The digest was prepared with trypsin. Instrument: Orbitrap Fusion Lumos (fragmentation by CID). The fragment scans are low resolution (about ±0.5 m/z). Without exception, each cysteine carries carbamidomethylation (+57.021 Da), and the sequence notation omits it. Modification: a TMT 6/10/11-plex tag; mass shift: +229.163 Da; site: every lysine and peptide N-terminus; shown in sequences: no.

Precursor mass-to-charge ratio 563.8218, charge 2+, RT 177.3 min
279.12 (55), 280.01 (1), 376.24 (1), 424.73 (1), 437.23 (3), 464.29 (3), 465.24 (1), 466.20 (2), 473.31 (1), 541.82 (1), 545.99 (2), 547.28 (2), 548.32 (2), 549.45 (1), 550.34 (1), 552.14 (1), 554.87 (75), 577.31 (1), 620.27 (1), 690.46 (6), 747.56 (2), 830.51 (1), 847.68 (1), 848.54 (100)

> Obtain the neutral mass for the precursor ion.
The m/z less the proton mass (1.00728), all multiplied by 2, is 1125.629 Da.

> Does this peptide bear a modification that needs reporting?
None to report.

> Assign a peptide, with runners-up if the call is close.
LSFIGTPY, 98%

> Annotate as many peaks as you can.
y2: 279.12
y4: 437.23
b4: 690.46
b6: 848.54
p-H2O^2: 554.87

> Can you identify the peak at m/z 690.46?
m/z 690.46 represents b4, namely the first 4 residues (LSFI), charge 1+.

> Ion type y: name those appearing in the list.
y2 and y4.

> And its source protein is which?
Mitogen-activated protein kinase kinase kinase kinase 1 (MAP4K1, Q92918), residues 170 to 177.

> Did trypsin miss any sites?
It has none.